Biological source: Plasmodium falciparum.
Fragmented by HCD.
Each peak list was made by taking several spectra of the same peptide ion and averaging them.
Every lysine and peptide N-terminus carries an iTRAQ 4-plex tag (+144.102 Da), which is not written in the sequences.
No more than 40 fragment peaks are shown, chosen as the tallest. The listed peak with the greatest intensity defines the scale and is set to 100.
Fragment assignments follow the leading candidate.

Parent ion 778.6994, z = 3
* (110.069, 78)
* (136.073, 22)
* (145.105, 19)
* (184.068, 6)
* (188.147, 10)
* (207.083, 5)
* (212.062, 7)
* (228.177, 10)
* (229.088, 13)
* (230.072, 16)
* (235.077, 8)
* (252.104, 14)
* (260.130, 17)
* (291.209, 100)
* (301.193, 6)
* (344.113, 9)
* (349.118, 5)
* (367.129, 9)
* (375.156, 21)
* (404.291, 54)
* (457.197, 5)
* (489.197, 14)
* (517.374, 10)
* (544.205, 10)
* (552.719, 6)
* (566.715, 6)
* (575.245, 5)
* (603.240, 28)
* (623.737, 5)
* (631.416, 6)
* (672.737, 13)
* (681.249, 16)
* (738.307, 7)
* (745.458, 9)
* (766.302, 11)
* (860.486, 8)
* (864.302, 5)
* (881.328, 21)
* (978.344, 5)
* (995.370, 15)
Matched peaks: immonium H at 110.069, immonium Y at 136.073, whole tag at 145.105, int(NN) at 229.088, int(DN) at 230.072, int(NH) at 252.104, b1 at 260.130, y1 at 291.209, int(DNN) at 344.113, int(DNH) at 367.129, b2 at 375.156, y2 at 404.291, int(IDNN) at 457.197, b3 at 489.197, y3 at 517.374, b8++ at 566.715, a4 at 575.245, b4 at 603.240, b9++ at 623.737, y4 at 631.416, b10-NH3++ at 672.737, b10++ at 681.249, a5 at 738.307, y5 at 745.458, b5 at 766.302, y6 at 860.486, b6-NH3 at 864.302, b6 at 881.328, b7-NH3 at 978.344, b7 at 995.370
Match: DDNNYDNHNDIDNNIIK, 99%
Chemical formula: C91[13C]6H148N28[15N]2O37 | Monoisotopic mass: 2333.0764 Da